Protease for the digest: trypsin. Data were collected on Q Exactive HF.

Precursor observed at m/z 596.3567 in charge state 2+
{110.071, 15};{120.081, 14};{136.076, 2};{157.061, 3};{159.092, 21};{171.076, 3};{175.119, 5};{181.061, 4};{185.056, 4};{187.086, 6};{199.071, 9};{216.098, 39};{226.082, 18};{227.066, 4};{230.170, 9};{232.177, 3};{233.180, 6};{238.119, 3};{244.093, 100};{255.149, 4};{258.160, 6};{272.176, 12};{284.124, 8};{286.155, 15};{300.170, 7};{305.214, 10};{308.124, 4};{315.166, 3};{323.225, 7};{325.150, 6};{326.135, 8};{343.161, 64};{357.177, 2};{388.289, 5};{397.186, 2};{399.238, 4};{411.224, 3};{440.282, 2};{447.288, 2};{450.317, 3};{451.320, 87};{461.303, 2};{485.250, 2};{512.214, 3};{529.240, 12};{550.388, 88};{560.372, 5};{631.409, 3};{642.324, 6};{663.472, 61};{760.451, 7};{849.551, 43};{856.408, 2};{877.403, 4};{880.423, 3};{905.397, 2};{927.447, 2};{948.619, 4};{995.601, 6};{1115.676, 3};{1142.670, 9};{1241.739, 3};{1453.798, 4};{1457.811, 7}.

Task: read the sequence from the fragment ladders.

A neutral mass of 1190.699 Da follows from the precursor at m/z 596.3567 with charge 2+.

The y ions, taken from the C-terminus, build up from water plus a proton (19.018):
y1 451.320: +432.302 = K(+304.21)
y2 550.388: +99.068 = V
y3 663.472: +113.084 = L/I
y4 849.551: +186.079 = W
y5 948.619: +99.068 = V
Going from the last y ion to the whole peptide (MH+): 243.09 = possibly D + Q, or E + N, or G + W (order not shown)

b ions, from the N-terminus, starting at a proton (1.007):
b2 244.093: +243.086 = possibly D + Q, or E + N, or G + W (order not shown)
b3 343.161: +99.068 = V
b4 529.240: +186.079 = W
b5 642.324: +113.084 = L/I
The whole peptide (MH+ - H2O) lies 531.37 above the last b ion, matching possibly K(+304.21) + V (order not shown)

Reading, N- to C-terminus: (243.086 Da)VWLVK(+304.21) (unresolved stretches are given as masses). L is written for L/I.

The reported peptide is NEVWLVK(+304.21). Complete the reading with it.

243.086 Da is NE, whose residues add up to 243.086.
Whole peptide: calculated 1190.698 Da, measured 1190.699.

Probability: 0.98
Interpreted peaks: imm(W) 159.09, a2 216.10, b2-H2O 226.08, b2-NH3 227.07, b2 244.09, int. VW-CO 258.16, int. WL-CO 272.18, int. VW 286.16, int. WL 300.17, whole tag 305.21, a3 315.17, b3-H2O 325.15, b3-NH3 326.14, b3 343.16, int. VWL 399.24, y1 451.32, b4-NH3 512.21, b4 529.24, y2 550.39, b5 642.32, y3 663.47, y4 849.55, y5 948.62